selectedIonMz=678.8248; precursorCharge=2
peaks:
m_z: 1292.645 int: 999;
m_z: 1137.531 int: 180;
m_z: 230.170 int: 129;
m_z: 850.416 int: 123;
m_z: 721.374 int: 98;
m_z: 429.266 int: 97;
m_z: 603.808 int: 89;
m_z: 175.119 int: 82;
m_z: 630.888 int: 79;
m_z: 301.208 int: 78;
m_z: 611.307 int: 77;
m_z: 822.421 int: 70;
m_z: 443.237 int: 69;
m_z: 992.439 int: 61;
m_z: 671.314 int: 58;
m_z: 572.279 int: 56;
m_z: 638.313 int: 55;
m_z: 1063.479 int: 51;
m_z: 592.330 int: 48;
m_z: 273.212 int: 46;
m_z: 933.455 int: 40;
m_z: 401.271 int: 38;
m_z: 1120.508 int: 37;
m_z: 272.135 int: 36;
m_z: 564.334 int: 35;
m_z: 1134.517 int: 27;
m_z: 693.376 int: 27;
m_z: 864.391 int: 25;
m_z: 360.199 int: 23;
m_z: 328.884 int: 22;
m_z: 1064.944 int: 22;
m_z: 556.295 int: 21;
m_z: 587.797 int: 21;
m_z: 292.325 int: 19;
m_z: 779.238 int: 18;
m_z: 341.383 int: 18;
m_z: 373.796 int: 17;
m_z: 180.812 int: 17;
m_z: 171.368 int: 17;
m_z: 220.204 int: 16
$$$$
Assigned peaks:
mz,ion
175.119,y1 +R
360.199,y3 +AN
301.208,b1 +[TMT6plex]-A
429.266,b2 +Q
592.330,b3 +Y
721.374,b4 +E
850.416,b5 +E
272.135,y2-NH3
443.237,y4-CH4SO
572.279,y5-CH4SO
864.391,y7-CH4SO
992.439,y8-CH4SO
933.455,b6-CH4SO
273.212,a1
401.271,a2
564.334,a3
693.376,a4
822.421,a5
230.170,intact tag
Candidate: [TMT6plex]-AQYEEM[Oxidation]ANR
Posterior probability: 0.99
Modifications: a TMT 6/10/11-plex tag on the N-terminus and oxidation on M6 | Elemental formula: C53[13C]4H90N15[15N]O20S | Intensity explained: 39% | Protein match: Keratin, type II cytoskeletal 7 (KRT86, A0A8I3PV96) | Protein positions: 266-274 | Order taken from the database: A7-N8

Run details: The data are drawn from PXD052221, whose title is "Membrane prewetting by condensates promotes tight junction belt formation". Sampled organism(s): Canis lupus familiaris. Recorded for this sample: strain: MDCK-II. The protein sample was treated with trypsin for digestion. The spectra were recorded on Orbitrap Fusion Lumos.